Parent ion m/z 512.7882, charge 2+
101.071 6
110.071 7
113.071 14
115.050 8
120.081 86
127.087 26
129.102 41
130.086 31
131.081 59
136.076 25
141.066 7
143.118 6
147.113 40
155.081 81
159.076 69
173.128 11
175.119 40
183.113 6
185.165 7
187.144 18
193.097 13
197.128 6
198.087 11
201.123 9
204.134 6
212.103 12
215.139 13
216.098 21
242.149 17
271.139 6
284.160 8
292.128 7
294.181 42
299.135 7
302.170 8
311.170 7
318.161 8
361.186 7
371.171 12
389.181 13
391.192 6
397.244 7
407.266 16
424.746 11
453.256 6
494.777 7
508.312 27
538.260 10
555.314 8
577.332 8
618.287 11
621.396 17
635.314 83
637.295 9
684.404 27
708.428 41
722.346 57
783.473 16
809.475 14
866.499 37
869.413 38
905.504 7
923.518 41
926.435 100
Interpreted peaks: [(147.113, "y1 +K"), (294.181, "y2 +F"), (407.266, "y3 +L"), (508.312, "y4 +T"), (621.396, "y5 +L"), (708.428, "y6 +S"), (809.475, "y7 +T"), (866.499, "y8 +G"), (923.518, "y9 +G"), (159.076, "b2 +TG"), (216.098, "b3 +G"), (129.102, "y1-H2O"), (130.086, "y1-NH3"), (424.746, "y8-H2O²⁺"), (905.504, "y9-H2O"), (453.256, "y9-H2O²⁺"), (141.066, "b2-H2O"), (198.087, "b3-H2O"), (299.135, "b4-H2O"), (131.081, "a2"), (115.050, "internal-GG"), (173.128, "internal-SL-CO"), (183.113, "internal-SL-H2O"), (187.144, "internal-LT-CO"), (197.128, "internal-LT-H2O"), (201.123, "internal-SL"), (215.139, "internal-LT"), (284.160, "internal-TSL-H2O"), (302.170, "internal-TSL"), (120.081, "imm F")]
Top candidate: TGGTSLTLFK (almost certain, 99%)
PTMs: none
Precursor mass error: +1.7 ppm
Matched intensity: 50%
Backbone bonds with an ion: 9 of 9
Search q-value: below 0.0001
Observed mass: 1023.562 Da
Order not shown by the fragments: none

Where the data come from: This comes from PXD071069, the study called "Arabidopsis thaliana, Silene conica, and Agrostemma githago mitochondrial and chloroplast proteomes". Conditions of this sample: organism: Arabidopsis thaliana; strain: Col-0; material: purified chloroplasts from rosette leaves; time: about 9 weeks after sowing; medium: potting mix, short day (10 h light); extract: PreOmics iST lysis, S-trap tryptic digest. The proteins were cleaved with trypsin. Acquisition details: instrument Q Exactive HF, fragmentation HCD.